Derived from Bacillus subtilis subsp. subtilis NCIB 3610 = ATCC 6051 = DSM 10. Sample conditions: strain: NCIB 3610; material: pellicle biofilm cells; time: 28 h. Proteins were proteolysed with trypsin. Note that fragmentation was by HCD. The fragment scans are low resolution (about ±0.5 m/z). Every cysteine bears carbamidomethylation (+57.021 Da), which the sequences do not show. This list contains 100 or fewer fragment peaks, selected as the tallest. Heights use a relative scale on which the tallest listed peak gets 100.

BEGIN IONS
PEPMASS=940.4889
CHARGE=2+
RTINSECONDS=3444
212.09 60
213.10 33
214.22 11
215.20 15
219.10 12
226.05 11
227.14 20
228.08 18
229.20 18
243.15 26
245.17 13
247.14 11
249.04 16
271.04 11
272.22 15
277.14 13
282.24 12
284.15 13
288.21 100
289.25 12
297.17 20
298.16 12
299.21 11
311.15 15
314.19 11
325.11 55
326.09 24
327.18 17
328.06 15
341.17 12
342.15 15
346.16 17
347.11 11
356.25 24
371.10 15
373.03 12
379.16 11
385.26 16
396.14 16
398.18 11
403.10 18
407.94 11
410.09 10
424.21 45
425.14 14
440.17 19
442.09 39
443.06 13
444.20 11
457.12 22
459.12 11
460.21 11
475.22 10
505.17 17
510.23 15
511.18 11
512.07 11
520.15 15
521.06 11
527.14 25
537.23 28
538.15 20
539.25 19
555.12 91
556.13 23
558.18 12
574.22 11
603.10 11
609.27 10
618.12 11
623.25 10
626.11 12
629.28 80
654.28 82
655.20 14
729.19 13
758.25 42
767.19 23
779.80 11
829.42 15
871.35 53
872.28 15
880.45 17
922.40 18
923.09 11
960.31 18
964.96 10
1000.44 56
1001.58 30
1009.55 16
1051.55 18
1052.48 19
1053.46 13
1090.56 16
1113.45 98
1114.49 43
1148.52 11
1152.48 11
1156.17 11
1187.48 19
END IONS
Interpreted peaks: 288.21 = y2 +IR, 403.10 = y3 +D, 629.28 = y5 +PE, 758.25 = y6 +E, 871.35 = y7 +I, 1000.44 = y8 +E, 1113.45 = y9 +L, 328.06 = b3 +DDP, 442.09 = b4 +N, 555.12 = b5 +L, 654.28 = b6 +V, 880.45 = b8 +IL, 537.23 = b5-H2O, 527.14 = a5, 443.06 = b4 isotope, 556.13 = b5 isotope, 655.20 = b6 isotope, 872.28 = y7 isotope, 1001.58 = y8 isotope, 1114.49 = y9 isotope
What it could be:
#1 DDPNLVILEIEPEDIR (very strong)
Molecular formula: C82H134N20O30 | Calculated monoisotopic mass: 1878.9575 Da | Precursor error: +3.1 ppm | Matched intensity: 41% | Bonds covered: 11 of 15 | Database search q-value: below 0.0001 | Protein match: General stress protein 26 (ydaG, P80238)